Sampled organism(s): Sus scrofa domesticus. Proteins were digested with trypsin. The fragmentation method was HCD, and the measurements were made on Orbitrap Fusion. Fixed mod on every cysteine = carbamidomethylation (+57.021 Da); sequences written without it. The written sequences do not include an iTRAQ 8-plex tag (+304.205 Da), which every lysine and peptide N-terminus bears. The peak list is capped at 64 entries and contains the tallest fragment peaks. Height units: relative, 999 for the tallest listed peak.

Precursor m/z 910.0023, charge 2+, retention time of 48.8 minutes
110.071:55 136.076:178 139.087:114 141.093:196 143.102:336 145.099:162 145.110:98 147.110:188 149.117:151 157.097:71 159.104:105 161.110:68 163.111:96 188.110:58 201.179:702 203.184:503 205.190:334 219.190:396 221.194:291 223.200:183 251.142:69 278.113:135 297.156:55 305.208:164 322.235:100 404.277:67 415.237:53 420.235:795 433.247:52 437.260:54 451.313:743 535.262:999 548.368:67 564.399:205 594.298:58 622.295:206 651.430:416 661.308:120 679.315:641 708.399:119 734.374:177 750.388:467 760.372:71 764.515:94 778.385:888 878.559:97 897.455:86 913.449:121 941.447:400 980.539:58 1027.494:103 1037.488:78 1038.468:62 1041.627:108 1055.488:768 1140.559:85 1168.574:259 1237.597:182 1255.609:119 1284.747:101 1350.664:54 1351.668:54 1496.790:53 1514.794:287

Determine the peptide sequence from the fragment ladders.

Precursor record: m/z 910.0023 | charge 2+ | neutral mass 1817.990 Da.

y series from the C-terminal end, starting value H2O + H+ (19.018):
y1 451.313: +432.295 = K(+304.21)
y2 564.399: +113.086 = L/I
y3 651.430: +87.031 = S
y4 764.515: +113.085 = L/I
y5 878.559: +114.044 = N
y6 1041.627: +163.068 = Y
y(n) 1284.747: +243.120 = perhaps G + W, or R + S (order unknown)
MH+ minus the last y ion: 534.25 = tentatively D + D, after taking off the terminal +304.21

b series, reading in from the N-terminus, initial value a proton (1.007):
b1 420.235: +419.228 = D with the terminal +304.21
b2 535.262: +115.027 = D
b3 622.295: +87.033 = S
b4 679.315: +57.020 = G
b5 778.385: +99.070 = V
b6 941.447: +163.062 = Y
b7 1055.488: +114.041 = N
b8 1168.574: +113.086 = L/I
b9 1255.609: +87.035 = S
Beyond the last b ion, up to the whole peptide (MH+, less water): 545.38 = perhaps K(+304.21) + L/I (order unknown)

matched_peptide = DDSGVYNISLK; calculated_mass = 1817.998 Da. Telling L from I takes more than these masses.

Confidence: near certain, 99%
Annotation: 451.31 = y1, 564.40 = y2, 651.43 = y3, 764.52 = y4, 878.56 = y5, 1041.63 = y6, 1284.75 = y9, 420.24 = b1, 535.26 = b2, 622.30 = b3, 679.32 = b4, 778.39 = b5, 941.45 = b6, 1055.49 = b7, 1168.57 = b8, 1255.61 = b9, 661.31 = b4-H2O, 760.37 = b5-H2O, 1037.49 = b7-H2O, 1038.47 = b7-NH3, 1237.60 = b9-H2O, 1350.66 = b10-H2O, 1351.67 = b10-NH3, 594.30 = a3, 750.39 = a5, 913.45 = a6, 1027.49 = a7, 157.10 = internal GV, 278.11 = internal YN, 136.08 = imm Y